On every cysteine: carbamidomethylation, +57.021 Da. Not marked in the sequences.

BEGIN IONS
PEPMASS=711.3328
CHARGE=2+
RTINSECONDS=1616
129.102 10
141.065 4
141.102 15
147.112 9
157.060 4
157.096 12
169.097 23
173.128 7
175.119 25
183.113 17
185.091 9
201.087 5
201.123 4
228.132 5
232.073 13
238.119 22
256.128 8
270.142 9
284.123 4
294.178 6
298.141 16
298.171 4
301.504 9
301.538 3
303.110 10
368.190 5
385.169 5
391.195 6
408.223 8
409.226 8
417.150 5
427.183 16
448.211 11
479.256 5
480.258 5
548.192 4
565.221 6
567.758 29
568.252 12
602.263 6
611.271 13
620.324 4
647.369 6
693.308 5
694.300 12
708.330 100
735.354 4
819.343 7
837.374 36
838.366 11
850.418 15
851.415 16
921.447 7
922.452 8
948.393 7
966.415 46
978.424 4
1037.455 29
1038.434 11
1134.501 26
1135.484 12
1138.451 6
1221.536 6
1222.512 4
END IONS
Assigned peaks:
- 175.119: y1
- 391.195: y3
- 448.211: y4
- 611.271: y5
- 708.330: y6
- 837.374: y7
- 966.415: y8
- 1037.455: y9
- 1134.501: y10
- 567.758: y10^2
- 1221.536: y11
- 201.123: b2
- 948.393: y8-H2O
- 602.263: y11-H2O^2
- 183.113: b2-H2O
- 270.142: b3-H2O
- 173.128: a2
- 141.102: internal PA-CO
- 157.096: internal SP-CO
- 169.097: internal PA
- 185.091: internal SP
- 201.087: internal AE
- 238.119: internal SPA-H2O
- 256.128: internal SPA
- 298.141: internal PAE
- 385.169: internal SPAE
- 427.183: internal PAEE
Putative peptide: LSSPAEEPYGSER (confidence 0.99)
Modified residues: none
Molecular formula: C60H92N16O24
Monoisotopic mass: 1420.6470 Da
Error: +2.8 ppm
Matched intensity: 65%
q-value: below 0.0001
Neutral mass: 1420.651 Da
Order taken from the database: L1-S2, S11-E12

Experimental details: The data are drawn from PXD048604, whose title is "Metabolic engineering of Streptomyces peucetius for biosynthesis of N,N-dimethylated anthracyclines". In terms of species, the sample is from Streptomyces peucetius subsp. caesius. Proteins were cut into peptides with trypsin. Instrument: Q Exactive HF, HCD.